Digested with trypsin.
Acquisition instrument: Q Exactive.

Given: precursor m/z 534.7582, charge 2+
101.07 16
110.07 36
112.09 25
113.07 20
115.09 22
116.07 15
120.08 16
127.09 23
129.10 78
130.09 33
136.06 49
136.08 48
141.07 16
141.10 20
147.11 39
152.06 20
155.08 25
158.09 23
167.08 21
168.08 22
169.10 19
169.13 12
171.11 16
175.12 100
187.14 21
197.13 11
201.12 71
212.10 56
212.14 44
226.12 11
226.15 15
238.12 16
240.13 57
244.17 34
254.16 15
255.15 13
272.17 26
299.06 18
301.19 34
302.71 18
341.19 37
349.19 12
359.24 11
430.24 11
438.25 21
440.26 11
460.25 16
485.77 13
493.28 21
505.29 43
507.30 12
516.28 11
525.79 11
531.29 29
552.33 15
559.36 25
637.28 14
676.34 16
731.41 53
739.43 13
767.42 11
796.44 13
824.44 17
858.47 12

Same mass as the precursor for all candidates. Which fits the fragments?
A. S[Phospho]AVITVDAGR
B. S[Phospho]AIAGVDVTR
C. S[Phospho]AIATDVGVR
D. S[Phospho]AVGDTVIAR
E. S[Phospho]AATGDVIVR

D, that is, S[Phospho]AVGDTVIAR.

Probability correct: 99%
Fragment assignments: 112.09 (Imm-R-NH3), 141.07 (b2-H3PO4), 158.09 (y1-NH3), 175.12 (y1), 240.13 (b3-H3PO4), 359.24 (y3), 485.77 (prec-H3PO4++), 559.36 (y5), 731.41 (y7)